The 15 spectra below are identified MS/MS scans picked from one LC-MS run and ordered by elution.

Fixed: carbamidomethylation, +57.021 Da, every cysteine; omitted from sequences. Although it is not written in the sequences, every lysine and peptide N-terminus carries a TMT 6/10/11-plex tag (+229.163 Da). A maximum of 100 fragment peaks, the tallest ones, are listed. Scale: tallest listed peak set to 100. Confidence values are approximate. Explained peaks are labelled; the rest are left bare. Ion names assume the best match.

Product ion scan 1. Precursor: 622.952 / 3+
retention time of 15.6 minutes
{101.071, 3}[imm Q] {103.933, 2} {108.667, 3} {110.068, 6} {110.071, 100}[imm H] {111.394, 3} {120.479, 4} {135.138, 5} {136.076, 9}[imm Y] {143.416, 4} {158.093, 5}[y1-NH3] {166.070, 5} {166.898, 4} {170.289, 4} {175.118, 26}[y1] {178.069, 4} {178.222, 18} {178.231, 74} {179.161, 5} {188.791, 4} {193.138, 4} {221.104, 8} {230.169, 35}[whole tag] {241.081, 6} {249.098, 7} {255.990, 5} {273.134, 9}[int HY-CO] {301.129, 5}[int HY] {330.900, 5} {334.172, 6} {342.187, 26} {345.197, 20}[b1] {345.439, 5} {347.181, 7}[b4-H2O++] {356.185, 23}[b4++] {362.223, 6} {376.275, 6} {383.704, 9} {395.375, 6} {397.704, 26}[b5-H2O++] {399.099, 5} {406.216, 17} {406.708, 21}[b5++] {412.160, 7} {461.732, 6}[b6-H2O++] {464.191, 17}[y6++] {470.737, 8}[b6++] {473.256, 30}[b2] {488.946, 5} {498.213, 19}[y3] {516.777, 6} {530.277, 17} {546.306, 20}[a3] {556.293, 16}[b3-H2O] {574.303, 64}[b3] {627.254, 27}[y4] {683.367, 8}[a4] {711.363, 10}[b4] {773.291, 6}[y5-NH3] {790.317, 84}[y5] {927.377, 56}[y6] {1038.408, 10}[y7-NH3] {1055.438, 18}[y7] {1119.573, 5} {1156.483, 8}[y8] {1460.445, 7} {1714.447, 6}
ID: DQTHTQHYECYR
ID confidence: very high
Competing matches: none
Formula: C76[13C]4H116N23[15N]O26S
Intensity explained: 69%
Stretches of unproven order: C10-Y11

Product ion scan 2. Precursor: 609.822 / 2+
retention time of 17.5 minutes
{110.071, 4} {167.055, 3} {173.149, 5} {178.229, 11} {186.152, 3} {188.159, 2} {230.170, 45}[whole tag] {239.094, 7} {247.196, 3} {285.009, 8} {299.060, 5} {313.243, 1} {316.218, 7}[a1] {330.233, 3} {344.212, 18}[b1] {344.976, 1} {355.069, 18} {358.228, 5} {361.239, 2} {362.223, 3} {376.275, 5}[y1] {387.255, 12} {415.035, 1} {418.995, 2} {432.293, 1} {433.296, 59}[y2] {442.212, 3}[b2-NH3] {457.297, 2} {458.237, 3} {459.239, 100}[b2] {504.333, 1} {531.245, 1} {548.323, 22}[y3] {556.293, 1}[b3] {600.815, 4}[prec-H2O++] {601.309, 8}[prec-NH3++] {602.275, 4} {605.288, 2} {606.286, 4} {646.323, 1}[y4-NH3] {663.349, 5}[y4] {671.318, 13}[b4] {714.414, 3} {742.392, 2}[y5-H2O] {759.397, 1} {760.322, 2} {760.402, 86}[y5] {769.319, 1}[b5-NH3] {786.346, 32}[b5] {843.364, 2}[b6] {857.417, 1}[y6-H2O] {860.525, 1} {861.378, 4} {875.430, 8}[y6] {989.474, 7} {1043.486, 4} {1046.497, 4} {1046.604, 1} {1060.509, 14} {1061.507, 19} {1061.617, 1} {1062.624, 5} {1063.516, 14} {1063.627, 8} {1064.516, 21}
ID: NDPDDGK
ID confidence: very high
Competing matches: none
Formula: C45[13C]8H85N11[15N]2O19
Intensity explained: 65%
Protein match: Embigin (Emb, O88775)
Residues: 291-297
Stretches of unproven order: none

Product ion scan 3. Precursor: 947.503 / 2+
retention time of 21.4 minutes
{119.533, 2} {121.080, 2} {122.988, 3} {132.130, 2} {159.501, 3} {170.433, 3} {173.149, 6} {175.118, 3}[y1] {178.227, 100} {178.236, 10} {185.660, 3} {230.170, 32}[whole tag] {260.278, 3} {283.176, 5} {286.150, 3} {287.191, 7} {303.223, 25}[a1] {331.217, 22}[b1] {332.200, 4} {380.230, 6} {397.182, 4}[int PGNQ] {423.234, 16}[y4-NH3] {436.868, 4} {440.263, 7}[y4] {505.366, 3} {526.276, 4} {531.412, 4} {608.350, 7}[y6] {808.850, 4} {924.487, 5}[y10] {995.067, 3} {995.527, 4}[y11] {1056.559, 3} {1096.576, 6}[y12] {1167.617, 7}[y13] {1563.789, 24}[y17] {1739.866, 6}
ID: TPGNQATAASGTPAPPAR
ID confidence: high
Competing matches: none
Formula: C77[13C]4H133N24[15N]O27
Intensity explained: 46%
Protein match: Y box binding protein 2 (Ybx2, D4A3P0)
Residues: 66-83
Stretches of unproven order: P2-Q5, A9-T12, P13-A14, P15-A17

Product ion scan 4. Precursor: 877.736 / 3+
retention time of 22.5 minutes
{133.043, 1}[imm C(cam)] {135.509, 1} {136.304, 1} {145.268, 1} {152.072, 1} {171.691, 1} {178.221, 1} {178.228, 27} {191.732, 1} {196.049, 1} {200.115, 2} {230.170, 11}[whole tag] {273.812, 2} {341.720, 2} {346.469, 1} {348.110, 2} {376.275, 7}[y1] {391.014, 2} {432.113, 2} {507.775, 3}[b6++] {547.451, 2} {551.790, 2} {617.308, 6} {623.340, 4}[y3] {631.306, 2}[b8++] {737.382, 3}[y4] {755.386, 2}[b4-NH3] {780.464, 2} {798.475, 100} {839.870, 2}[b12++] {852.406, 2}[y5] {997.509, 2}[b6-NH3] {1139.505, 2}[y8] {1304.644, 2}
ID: REQELESCACADTDNSCK
ID confidence: high
Competing matches: none
Formula: C97[13C]8H173N29[15N]2O41S3
Intensity explained: 20%
Protein match: Disintegrin and metalloproteinase domain-containing protein 17 (Adam17, Q9Z1K9)
Residues: 584-601
Stretches of unproven order: R1-E6, S7-C8, A9-C10, A11-D12, S16-C17

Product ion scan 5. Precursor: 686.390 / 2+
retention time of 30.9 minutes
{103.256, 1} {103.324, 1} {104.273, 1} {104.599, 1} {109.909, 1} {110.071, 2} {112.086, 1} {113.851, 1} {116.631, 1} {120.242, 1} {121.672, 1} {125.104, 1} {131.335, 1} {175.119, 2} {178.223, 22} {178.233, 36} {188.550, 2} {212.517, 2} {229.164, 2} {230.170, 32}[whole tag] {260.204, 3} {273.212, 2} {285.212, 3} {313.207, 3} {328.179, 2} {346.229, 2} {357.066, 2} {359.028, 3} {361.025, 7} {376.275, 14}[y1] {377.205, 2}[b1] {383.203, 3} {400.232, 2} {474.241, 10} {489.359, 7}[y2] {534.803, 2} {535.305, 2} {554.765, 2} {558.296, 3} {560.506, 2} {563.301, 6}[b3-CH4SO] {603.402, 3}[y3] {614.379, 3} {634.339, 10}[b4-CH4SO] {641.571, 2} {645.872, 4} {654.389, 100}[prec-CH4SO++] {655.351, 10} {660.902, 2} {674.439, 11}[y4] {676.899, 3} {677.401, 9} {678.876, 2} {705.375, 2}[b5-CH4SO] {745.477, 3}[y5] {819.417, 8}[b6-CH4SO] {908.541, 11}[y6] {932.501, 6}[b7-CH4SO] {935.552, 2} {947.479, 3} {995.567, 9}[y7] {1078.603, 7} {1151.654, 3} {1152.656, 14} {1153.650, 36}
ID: M(ox)SYAANLK
ID confidence: high
Competing matches: none
Formula: C55[13C]8H104N12[15N]2O17S
Intensity explained: 49%
Stretches of unproven order: none

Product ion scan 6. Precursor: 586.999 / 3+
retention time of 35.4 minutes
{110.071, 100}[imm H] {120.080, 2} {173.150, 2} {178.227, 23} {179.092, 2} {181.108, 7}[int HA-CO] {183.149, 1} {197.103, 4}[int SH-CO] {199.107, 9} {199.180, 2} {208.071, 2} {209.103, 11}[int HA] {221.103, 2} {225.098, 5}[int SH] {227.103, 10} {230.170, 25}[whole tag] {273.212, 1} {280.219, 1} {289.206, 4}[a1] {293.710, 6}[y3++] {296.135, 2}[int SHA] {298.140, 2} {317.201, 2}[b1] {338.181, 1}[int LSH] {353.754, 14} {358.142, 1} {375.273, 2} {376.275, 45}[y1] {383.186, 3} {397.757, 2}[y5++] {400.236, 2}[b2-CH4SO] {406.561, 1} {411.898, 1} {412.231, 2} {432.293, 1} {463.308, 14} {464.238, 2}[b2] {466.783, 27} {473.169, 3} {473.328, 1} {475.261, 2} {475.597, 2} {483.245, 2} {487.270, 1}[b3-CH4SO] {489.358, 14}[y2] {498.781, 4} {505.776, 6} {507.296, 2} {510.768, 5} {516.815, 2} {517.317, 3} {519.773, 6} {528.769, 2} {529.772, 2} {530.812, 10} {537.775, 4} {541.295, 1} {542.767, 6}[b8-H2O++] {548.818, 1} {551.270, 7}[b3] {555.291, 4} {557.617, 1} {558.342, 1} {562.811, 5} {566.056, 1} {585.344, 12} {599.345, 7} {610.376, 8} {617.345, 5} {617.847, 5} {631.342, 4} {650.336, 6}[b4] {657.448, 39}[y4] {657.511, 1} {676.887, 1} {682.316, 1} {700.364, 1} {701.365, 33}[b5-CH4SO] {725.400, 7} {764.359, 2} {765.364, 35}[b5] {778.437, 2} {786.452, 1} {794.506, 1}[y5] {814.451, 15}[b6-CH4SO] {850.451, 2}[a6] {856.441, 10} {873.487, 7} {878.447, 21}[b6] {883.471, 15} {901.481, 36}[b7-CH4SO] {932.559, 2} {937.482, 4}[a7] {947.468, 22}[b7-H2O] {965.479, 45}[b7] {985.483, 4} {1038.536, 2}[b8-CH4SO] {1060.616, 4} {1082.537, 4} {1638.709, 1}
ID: SM(ox)SVDLSHAPLK
ID confidence: very high
Competing matches: none
Formula: C71[13C]8H133N17[15N]2O23S
Intensity explained: 63%
Protein match: Similar to CG31653-PA, isoform CRA_a (Bltp3b, A6IFS5)
Residues: 932-943
Stretches of unproven order: none

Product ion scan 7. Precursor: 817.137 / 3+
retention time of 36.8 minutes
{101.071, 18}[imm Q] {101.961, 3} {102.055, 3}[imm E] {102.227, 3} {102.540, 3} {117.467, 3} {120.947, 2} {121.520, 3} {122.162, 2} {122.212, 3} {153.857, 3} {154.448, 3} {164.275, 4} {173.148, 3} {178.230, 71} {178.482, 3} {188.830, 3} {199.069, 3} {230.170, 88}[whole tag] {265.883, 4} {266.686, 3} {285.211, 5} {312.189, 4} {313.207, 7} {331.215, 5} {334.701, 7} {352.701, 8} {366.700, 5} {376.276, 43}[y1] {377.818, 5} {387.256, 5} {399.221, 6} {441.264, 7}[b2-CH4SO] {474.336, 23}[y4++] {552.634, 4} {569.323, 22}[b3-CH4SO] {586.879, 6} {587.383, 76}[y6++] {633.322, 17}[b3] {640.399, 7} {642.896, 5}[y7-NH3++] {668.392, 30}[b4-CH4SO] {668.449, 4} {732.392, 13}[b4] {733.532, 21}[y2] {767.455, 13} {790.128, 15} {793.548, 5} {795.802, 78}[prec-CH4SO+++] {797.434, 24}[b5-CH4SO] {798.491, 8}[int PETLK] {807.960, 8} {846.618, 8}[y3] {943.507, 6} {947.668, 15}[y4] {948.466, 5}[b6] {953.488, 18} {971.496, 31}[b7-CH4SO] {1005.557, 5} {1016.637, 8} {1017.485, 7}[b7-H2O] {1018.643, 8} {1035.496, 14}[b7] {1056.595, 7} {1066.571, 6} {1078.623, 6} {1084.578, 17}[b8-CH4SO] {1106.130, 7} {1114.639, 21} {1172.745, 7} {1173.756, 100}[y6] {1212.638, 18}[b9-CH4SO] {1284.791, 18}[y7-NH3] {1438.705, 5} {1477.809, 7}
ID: M(ox)QQVESSLQPETLKK
ID confidence: very high
Competing matches: none
Formula: C98[13C]12H188N23[15N]3O33S
Intensity explained: 67%
Stretches of unproven order: M1-Q3, E5-S6, L8-Q9, P10-E11

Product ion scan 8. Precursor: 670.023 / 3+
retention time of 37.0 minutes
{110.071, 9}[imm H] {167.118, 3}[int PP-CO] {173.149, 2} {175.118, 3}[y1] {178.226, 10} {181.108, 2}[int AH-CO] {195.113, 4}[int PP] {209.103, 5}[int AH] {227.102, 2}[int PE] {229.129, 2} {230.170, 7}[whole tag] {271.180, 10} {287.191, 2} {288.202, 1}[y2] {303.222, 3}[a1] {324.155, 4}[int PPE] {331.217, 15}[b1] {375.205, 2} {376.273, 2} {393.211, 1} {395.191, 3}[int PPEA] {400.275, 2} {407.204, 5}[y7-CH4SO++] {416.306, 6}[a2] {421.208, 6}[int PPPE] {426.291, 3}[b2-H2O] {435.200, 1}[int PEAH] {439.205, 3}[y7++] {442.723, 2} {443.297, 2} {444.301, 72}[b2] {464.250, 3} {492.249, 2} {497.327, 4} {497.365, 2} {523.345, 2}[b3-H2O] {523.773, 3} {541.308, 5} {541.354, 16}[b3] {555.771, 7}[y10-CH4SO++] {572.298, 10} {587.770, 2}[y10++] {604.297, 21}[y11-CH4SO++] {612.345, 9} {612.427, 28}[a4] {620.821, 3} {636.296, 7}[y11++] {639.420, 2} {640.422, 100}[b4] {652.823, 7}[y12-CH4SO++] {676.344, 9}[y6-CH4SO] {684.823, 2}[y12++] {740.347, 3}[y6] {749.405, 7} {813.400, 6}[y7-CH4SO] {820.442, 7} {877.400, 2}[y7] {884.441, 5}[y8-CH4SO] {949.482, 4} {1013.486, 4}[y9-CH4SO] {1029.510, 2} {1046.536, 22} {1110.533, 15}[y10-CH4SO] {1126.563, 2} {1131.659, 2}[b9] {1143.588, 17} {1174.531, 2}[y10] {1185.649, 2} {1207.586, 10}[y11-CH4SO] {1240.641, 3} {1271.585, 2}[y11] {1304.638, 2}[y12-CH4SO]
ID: TLPVPPPEAHASM(ox)M(ox)LR
ID confidence: very high
Competing matches: none
Formula: C85[13C]4H147N22[15N]O25S2
Intensity explained: 74%
Protein match: Glutathione S-transferase theta-2 (Gstt2, P30713)
Residues: 224-239
Stretches of unproven order: P7-A9, A11-M14

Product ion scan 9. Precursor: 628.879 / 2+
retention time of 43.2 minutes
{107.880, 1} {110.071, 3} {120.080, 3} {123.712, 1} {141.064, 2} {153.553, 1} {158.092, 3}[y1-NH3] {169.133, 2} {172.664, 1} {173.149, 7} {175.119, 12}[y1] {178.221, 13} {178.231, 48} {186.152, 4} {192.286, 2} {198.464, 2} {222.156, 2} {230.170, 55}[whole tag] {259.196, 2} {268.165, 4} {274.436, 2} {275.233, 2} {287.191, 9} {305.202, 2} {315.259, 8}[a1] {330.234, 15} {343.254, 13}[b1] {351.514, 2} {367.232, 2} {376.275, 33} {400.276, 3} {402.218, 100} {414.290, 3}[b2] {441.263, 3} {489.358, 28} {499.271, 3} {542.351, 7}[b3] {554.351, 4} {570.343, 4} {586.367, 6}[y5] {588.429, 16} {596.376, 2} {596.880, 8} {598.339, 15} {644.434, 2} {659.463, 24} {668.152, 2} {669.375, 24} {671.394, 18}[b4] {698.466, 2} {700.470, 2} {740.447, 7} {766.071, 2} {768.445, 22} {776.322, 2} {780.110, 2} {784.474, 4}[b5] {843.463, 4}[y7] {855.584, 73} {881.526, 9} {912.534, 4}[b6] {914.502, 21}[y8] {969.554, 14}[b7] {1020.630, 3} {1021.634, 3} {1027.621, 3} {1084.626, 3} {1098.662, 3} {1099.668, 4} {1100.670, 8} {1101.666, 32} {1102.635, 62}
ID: LAQELQGIR
ID confidence: high
Competing matches: none
Formula: C52[13C]4H98N15[15N]O16
Intensity explained: 21%
Stretches of unproven order: none
Probable second peptide in the scan: GDPVAVLK [z=2] - y1 376.28, b2 402.22, y2 489.36, b3 499.27, y3 588.43, b4 598.34, y4 659.46, b5 669.38, b6 768.45, y6 855.58, b7 881.53

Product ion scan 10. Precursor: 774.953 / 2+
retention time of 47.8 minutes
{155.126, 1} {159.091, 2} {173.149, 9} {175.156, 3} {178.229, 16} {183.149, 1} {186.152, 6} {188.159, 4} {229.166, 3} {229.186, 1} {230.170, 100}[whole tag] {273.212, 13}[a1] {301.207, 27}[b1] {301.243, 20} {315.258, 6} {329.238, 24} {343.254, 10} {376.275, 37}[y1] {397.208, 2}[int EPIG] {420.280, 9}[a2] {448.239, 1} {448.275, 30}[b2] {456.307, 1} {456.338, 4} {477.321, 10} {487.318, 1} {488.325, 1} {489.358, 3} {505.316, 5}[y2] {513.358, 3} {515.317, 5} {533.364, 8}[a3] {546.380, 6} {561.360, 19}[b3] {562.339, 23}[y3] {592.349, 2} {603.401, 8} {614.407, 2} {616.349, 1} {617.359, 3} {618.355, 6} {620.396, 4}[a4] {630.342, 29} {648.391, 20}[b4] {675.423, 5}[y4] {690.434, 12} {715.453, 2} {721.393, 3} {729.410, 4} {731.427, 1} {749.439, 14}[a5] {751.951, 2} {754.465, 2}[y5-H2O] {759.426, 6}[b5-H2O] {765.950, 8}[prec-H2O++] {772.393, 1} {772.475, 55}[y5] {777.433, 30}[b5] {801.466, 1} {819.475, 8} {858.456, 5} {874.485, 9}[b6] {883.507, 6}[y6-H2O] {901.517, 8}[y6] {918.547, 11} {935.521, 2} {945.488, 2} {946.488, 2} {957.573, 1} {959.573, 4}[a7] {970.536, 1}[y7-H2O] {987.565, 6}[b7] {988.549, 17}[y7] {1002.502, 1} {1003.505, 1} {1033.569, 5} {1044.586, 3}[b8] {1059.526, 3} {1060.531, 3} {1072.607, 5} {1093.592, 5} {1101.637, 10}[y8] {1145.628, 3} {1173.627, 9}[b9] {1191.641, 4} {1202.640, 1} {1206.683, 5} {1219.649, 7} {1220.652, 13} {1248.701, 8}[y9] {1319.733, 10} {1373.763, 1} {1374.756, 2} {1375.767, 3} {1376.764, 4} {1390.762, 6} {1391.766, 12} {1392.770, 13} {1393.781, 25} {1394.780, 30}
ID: AFLSEPIGEK
ID confidence: very high
Competing matches: none
Formula: C66[13C]8H119N13[15N]2O20
Intensity explained: 54%
Stretches of unproven order: none
Probable second peptide in the scan: ILGTTLEDTK [z=2] - b2 456.34, y2 477.32, b3 513.36, y3 592.35, b4 614.41, b5 715.45, y4 721.39, y6 935.52, b7 957.57, b8 1072.61, y8 1093.59, y9 1206.68

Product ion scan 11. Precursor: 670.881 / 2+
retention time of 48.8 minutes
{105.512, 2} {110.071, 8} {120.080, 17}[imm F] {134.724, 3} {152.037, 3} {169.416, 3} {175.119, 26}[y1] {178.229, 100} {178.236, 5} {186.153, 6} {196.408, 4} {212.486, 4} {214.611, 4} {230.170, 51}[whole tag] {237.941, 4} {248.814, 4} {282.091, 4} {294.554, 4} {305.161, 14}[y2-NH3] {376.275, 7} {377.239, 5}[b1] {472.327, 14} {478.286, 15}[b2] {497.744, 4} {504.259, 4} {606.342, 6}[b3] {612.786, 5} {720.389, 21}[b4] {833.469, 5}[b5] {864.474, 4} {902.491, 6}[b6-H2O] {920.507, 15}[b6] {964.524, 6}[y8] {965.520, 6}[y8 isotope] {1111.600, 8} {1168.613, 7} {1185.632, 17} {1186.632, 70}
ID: FTQNLSVFR
ID confidence: very high
Competing matches: none
Formula: C59[13C]4H98N15[15N]O16
Intensity explained: 39%
Protein match: RAN binding protein 17 (Ranbp17, A0ABK0L397)
Residues: 1134-1142
Stretches of unproven order: V7-F8

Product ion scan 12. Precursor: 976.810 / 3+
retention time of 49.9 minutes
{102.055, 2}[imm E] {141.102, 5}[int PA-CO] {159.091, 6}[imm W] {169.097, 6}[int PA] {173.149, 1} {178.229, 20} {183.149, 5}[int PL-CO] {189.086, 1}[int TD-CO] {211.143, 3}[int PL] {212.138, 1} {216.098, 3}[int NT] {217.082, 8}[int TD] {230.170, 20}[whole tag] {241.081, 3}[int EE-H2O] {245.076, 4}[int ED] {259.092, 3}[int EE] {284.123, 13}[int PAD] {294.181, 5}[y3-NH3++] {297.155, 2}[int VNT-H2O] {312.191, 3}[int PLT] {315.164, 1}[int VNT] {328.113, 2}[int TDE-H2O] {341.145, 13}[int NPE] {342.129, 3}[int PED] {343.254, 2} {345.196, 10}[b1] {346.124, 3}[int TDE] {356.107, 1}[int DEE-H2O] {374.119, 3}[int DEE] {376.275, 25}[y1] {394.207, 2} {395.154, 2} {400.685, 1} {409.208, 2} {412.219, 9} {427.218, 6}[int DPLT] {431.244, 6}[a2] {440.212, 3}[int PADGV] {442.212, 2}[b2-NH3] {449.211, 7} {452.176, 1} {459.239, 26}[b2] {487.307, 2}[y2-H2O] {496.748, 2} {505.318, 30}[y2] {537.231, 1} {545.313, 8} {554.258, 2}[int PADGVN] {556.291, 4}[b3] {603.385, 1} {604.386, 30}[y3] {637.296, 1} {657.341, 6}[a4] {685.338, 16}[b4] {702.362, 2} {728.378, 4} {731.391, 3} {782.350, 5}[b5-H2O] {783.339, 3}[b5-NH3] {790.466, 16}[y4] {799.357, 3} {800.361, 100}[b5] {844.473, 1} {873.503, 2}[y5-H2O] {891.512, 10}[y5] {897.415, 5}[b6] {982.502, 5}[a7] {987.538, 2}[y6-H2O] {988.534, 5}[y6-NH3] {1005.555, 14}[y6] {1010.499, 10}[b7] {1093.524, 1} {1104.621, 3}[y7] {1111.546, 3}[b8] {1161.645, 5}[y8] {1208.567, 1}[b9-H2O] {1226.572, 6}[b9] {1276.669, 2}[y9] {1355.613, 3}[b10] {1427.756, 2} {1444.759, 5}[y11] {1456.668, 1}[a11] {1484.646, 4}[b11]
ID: DNPEDPLTDEEPADGVNTWVEK
ID confidence: very high
Competing matches: none
Formula: C121[13C]8H196N28[15N]2O47
Intensity explained: 86%
Stretches of unproven order: P12-A13

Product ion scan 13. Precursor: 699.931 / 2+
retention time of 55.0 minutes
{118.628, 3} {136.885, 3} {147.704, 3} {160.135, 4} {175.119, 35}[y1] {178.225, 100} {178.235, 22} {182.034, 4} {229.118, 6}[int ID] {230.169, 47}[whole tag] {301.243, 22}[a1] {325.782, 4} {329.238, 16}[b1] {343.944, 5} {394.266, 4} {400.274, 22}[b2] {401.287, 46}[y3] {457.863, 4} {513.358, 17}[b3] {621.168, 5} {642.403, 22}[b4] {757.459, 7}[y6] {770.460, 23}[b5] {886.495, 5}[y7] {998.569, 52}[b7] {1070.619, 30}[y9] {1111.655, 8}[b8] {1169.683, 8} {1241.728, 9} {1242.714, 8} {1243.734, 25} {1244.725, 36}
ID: VALEQIDLIR
ID confidence: very high
Competing matches: none
Formula: C60[13C]4H112N15[15N]O18
Intensity explained: 59%
Protein match: Dipeptidase 3 (Dpep3, Q5U2X4)
Residues: 153-162
Stretches of unproven order: I6-D7

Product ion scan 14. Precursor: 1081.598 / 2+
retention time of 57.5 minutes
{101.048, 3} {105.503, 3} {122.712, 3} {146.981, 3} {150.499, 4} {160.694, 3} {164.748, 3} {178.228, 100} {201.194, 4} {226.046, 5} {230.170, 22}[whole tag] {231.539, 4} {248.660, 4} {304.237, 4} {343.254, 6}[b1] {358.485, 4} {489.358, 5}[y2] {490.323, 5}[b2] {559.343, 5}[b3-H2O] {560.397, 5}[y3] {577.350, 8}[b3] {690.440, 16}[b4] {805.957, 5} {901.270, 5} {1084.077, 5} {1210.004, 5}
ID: IFSIIAEGEM(ox)HEAIK
ID confidence: high
Competing matches: none
Formula: C92[13C]8H162N20[15N]2O28S
Intensity explained: 30%
Protein match: Importin 5 (Ipo5, A0ABK0LAL4)
Residues: 1183-1197
Stretches of unproven order: I5-E12, I14-K15

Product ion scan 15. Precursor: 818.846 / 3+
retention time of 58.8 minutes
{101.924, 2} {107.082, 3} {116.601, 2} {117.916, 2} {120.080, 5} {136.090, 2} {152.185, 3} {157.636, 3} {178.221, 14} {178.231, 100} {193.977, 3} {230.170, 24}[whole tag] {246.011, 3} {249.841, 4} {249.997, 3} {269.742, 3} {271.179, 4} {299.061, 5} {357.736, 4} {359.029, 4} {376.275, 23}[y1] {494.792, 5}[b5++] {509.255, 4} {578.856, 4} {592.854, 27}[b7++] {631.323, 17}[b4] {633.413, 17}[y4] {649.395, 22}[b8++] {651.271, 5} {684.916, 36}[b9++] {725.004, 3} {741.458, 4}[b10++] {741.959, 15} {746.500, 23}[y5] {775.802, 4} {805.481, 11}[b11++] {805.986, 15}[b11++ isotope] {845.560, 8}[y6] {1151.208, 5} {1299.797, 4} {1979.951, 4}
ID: SQADKPVLAIQVLGTVK
ID confidence: very high
Competing matches: none
Formula: C103[13C]12H199N24[15N]3O30
Intensity explained: 51%
Protein match: Y box binding protein 2 (Ybx2, D4A3P0)
Residues: 84-100
Stretches of unproven order: S1-D4, P6-V7, G14-V16

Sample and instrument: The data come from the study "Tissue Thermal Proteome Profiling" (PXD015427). Species sampled: Rattus norvegicus. Thermal proteome profiling is applied to tissues from animals dosed with the histone deacetylase inhibitor panobinostat, and to whole blood, to map proteome-wide thermal stability and organ-specific target and off-target engagement. Samples heated across a temperature range are multiplexed with TMT10 labels, so each run holds several temperature points. enzyme=trypsin. The instrument in this experiment was Q Exactive; ions were fragmented by HCD.